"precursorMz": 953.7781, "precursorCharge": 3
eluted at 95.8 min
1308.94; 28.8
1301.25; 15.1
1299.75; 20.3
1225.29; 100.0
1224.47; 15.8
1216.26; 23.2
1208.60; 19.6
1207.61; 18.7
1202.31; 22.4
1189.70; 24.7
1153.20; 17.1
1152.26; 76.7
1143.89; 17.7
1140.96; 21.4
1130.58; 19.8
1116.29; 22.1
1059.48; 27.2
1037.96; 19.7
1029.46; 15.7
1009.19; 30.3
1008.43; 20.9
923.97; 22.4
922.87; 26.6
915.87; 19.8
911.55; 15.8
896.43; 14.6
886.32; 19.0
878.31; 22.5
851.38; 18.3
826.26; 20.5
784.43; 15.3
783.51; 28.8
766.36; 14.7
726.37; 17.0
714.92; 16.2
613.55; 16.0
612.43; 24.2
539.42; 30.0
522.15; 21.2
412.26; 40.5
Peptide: DNLTLWTSDTNEDDVDEIK(+43.01)EAPAPK
Estimated probability: 40%
Alternatives: none of these (confidence 60%)
Fragment annotation:
- y4, 412.26
- b5-H2O, 539.42
- y6, 612.43
- b6-NH3 or y13-H2O 2+, 726.37
- y7, 783.51
- y7 iso1, 784.43
- y8, 896.43
- y24 3+, 915.87
- y18 2+, 1008.43
- b9-NH3, 1029.46
- y19 2+, 1059.48
- b10-NH3, 1130.58
- y20 2+, 1152.26
- y21 2+, 1208.60
- b21 2+, 1224.47
- b23-H2O 2+, 1299.75
- b23 2+, 1308.94

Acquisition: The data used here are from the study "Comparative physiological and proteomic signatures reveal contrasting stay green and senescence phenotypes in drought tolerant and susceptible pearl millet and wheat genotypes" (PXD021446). Species listed for the study: Triticum aestivum and [Pennisetum] glaucum subsp. monodii. The sample: extract: total protein, SDS-PAGE pre-fractionated, in-gel tryptic digest. The enzyme used for digestion was trypsin. Spectra from LTQ Orbitrap Elite, fragmentation method CID. Fragment masses are of low resolution, good to about 0.5 m/z.